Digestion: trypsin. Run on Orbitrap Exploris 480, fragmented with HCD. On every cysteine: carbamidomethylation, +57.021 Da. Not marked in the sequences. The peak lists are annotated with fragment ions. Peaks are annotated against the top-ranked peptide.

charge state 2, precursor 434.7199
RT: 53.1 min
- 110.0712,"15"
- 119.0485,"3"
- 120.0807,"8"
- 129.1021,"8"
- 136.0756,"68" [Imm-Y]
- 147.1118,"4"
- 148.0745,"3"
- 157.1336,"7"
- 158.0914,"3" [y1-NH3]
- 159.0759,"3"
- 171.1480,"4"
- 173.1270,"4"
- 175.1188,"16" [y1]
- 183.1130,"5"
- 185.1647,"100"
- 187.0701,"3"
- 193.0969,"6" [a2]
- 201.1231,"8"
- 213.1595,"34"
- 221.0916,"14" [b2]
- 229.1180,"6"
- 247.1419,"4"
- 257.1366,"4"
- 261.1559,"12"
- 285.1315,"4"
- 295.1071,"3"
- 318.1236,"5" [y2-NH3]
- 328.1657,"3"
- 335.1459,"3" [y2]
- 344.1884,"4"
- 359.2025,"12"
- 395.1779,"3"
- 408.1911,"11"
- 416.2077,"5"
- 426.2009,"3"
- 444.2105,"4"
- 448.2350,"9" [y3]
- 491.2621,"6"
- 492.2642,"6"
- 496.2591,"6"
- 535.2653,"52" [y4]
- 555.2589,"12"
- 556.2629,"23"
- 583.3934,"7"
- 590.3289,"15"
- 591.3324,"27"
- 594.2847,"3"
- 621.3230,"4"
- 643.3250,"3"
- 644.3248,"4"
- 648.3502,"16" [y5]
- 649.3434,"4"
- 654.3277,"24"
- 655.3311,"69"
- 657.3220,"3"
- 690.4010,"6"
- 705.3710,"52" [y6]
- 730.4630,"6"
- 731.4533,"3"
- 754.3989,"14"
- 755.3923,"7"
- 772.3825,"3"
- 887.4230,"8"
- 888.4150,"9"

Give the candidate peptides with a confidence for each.
YGISLCR
Match confidence: secure